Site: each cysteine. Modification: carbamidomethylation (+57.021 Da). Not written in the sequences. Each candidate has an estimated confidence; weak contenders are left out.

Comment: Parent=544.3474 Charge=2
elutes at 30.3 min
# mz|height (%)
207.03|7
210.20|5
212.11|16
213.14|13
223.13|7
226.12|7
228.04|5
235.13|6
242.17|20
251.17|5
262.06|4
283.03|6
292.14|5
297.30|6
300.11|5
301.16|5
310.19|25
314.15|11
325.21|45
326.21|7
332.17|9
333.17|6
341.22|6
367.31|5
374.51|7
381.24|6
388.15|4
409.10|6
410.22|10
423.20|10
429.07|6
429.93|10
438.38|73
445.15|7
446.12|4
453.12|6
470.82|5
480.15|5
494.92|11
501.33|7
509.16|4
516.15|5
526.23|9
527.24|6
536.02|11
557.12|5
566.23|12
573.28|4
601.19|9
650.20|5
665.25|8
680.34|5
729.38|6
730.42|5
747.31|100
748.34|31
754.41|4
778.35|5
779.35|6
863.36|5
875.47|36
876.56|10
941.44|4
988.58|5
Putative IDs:
1. VLKPNIIYK: firm
Elemental formula: C53H90N12O12; Precursor error: +0.1 ppm; Cleavages seen: 7 of 8; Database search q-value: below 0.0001; Source protein: Toxin YeeF (yeeF, O31506); Measured neutral mass: 1086.680 Da; Order not fixed by the main ion series: N5-I6
Peak annotations:
292.14 → y2-H2O
310.19 → y2
341.22 → b3
410.22 → a4
423.20 → y3
438.38 → b4 or y7 2+
494.92 → y8 2+
650.20 → y5
665.25 → b6
747.31 → y6
748.34 → y6 isotope
778.35 → b7
875.47 → y7
876.56 → y7 isotope
941.44 → b8
988.58 → y8

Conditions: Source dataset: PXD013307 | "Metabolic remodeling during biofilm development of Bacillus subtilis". The biological material was derived from Bacillus subtilis subsp. subtilis NCIB 3610 = ATCC 6051 = DSM 10. Experimental condition: strain: NCIB 3610; material: pellicle biofilm cells; time: 32 h. Protease: trypsin. Precursors were fragmented using HCD. Fragments were measured at unit resolution, so match them within 0.5 m/z.